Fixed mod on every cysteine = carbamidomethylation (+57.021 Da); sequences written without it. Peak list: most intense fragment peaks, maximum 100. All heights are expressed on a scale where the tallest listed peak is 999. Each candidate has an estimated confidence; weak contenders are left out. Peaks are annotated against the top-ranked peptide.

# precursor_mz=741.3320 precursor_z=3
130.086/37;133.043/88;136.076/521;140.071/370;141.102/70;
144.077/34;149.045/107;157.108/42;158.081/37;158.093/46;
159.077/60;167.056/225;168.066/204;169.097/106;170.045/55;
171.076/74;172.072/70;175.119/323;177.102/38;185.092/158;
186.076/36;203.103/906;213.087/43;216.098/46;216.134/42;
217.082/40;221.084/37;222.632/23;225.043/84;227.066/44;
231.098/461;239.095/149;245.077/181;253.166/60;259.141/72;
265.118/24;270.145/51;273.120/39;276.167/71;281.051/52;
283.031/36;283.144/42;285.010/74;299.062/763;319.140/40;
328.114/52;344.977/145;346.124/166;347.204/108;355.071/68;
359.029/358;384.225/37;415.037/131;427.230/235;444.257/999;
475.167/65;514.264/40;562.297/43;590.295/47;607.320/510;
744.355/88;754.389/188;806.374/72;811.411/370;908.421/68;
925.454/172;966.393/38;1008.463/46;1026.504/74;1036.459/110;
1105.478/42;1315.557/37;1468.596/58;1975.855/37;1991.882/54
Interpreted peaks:
175.119 y(1)+ +R
276.167 y(2)+ +T
347.204 y(3)+ +A
444.257 y(4)+ +P
222.632 y(4)++
607.320 y(5)+ +Y
754.389 y(6)+ +F
811.411 y(7)+ +G
925.454 y(8)+ +N
1026.504 y(9)+ +T
1991.882 y(16)+
231.098 b(2)+ +TE
346.124 b(3)+ +D
475.167 b(4)+ +E
744.355 b(6)+ +IR
1036.459 b(8)+ +YE
1468.596 b(12)+
157.108 y(1)-H2O+
158.093 y(1)-NH3+
259.141 y(2)-NH3+
427.230 y(4)-NH3+
590.295 y(5)-NH3+
908.421 y(8)-NH3+
213.087 b(2)-H2O+
328.114 b(3)-H2O+
203.103 a(2)+
1008.463 a(8)+
141.102 internal-PA-CO
144.077 internal-NG-CO
169.097 internal-PA
172.072 internal-NG
216.098 internal-TN
217.082 internal-ED-CO
227.066 internal-ED-H2O
245.077 internal-ED
270.145 internal-PAT
273.120 internal-TNG
319.140 internal-NGF
514.264 internal-DEIR
562.297 internal-EIRY
133.043 Imm-C(cam)
136.076 Imm-Y
Leading candidate: TEDEIRYECTNGFYPATR
Confidence: 99%
Intensity explained: 65%; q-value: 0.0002; Protein match: Complement factor H (CFH, F7E3H8); Organism: Equus caballus; Observed mass: 2220.974 Da; Order taken from the database: T1-E2, I5-R6, Y7-E8

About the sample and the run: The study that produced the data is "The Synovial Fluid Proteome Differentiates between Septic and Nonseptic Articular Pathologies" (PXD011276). The material is from Equus caballus. Synovial fluid treated with hyaluronidase, low-abundance proteins enriched with ProteoMiner beads, on-bead trypsin digestion with RapiGest; nano-LC C18 2 h gradient, Q Exactive HF positive DDA top12 HCD; Progenesis QI label-free quantification. Conditions of this sample: material: synovial fluid; health: osteochondrosis; extract: ProteoMiner low-abundance protein enrichment, on-bead tryptic digest. Enzyme: trypsin.